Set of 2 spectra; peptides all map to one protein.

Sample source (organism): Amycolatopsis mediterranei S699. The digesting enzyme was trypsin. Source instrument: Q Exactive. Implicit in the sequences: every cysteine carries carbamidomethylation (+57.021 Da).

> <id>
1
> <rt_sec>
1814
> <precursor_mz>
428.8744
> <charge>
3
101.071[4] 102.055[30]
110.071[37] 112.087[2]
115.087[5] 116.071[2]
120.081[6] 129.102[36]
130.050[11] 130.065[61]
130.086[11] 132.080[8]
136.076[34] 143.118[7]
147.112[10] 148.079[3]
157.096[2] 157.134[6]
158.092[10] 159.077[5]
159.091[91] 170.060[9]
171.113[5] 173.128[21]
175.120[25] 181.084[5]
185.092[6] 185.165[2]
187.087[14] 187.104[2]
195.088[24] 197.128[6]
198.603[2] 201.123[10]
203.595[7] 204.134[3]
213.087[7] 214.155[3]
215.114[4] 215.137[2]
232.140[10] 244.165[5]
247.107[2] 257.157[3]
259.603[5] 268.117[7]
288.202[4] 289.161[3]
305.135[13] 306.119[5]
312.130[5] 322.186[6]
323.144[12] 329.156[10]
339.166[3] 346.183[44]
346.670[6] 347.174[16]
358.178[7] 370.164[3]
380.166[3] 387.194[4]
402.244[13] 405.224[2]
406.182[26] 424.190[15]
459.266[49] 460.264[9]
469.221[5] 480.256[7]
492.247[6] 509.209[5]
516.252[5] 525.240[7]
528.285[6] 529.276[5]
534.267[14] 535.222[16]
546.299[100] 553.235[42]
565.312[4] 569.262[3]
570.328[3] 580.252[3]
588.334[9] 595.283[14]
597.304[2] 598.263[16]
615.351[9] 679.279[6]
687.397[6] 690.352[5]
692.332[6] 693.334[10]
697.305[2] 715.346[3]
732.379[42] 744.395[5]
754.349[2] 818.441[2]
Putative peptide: HGQTEWSLNGR
Probability: 0.99
Other possibilities: -
Assignments: 101.071 -> Imm-Q; 102.055 -> Imm-E; 110.071 -> Imm-H; 112.087 -> Imm-R-NH3; 158.092 -> y1-NH3; 159.091 -> Imm-W; 173.128 -> internal-SL-CO; 175.120 -> y1; 195.088 -> b2; 201.123 -> internal-SL; 203.595 -> b4-H2O^2; 215.114 -> y2-NH3; 232.140 -> y2; 268.117 -> b5-H2O^2; 305.135 -> b3-H2O; 306.119 -> b3-NH3; 323.144 -> b3; 329.156 -> y3-NH3; 346.183 -> y3; 358.178 -> y6-NH3^2; 370.164 -> b6^2; 406.182 -> b4-H2O; 424.190 -> b4; 459.266 -> y4; 525.240 -> a5; 528.285 -> y5-H2O; 529.276 -> y5-NH3; 535.222 -> b5-H2O; 546.299 -> y5; 553.235 -> b5; 715.346 -> y6-NH3; 732.379 -> y6

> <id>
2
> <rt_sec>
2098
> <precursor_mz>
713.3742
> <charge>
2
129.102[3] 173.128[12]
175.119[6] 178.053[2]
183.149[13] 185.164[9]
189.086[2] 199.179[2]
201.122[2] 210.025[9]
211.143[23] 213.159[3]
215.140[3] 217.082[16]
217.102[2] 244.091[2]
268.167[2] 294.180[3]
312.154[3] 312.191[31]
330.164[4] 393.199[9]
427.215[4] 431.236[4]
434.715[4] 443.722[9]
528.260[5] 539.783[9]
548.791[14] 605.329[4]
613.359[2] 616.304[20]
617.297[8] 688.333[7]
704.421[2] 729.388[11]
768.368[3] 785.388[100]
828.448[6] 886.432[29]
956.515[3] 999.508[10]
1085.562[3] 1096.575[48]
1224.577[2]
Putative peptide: TDIPLTPAGEGQAR
Probability: 0.99
Other possibilities: -
Assignments: 175.119 -> y1; 183.149 -> internal-IP-CO; 189.086 -> a2; 211.143 -> internal-IP; 215.140 -> internal-LT; 217.082 -> b2; 244.091 -> internal-GEG; 294.180 -> internal-PLT-H2O; 312.154 -> b3-H2O; 312.191 -> internal-PLT; 330.164 -> b3; 393.199 -> y8^2; 427.215 -> b4; 431.236 -> y4; 434.715 -> y9-H2O^2; 443.722 -> y9^2; 539.783 -> y11-H2O^2; 548.791 -> y11^2; 605.329 -> y12^2; 617.297 -> y6; 688.333 -> y7; 768.368 -> y8-NH3; 785.388 -> y8; 886.432 -> y9; 999.508 -> y10; 1096.575 -> y11

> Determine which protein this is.
Phosphoglycerate mutase (RAM_40945, A0A9R0P5P9).

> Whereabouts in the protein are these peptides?
HGQTEWSLNGR (10-20), TDIPLTPAGEGQAR (25-38).

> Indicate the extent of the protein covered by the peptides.
Residue count: 25 covered of 195 total (13%).